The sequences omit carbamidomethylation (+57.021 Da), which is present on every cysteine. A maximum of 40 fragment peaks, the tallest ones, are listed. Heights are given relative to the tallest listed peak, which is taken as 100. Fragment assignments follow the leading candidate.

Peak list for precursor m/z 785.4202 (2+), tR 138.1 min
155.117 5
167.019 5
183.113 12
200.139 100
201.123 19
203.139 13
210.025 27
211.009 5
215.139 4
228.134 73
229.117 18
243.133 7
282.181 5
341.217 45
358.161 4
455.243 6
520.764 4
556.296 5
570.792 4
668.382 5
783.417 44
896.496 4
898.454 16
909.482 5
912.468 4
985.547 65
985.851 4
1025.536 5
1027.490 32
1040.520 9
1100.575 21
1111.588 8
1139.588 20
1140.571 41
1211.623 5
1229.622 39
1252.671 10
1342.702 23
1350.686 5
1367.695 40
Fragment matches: 203.139 = y2 +LA, 985.547 = y9, 1100.575 = y10 +D, 1229.622 = y11 +E, 1342.702 = y12 +I, 228.134 = b2 +NL, 341.217 = b3 +I, 909.482 = b8, 455.243 = b8++, 1040.520 = b9 +M, 520.764 = b9++, 1139.588 = b10 +V, 1252.671 = b11 +L, 1367.695 = b12 +D, 200.139 = a2, 1111.588 = a10, 201.123 = internal-LD-CO, 215.139 = internal-IE-CO, 229.117 = internal-LD, 243.133 = internal-IE, 358.161 = internal-IED
Best hit: NLIEDPARMVLDLA - 99%
Calculated mass: 1568.8232 Da
Explained intensity: 70%
Backbone bonds with an ion: 9 of 13
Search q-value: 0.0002
Order taken from the database: N1-L2, P6-R8, L13-A14

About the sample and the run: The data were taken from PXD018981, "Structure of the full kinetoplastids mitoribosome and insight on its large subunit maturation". Organisms in this study: Leishmania tarentolae and Trypanosoma cruzi cruzi. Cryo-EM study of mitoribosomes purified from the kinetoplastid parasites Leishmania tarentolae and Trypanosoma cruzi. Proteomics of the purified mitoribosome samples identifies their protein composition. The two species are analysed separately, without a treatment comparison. Digestion was done with trypsin. The experiment used Q Exactive as its mass spectrometer.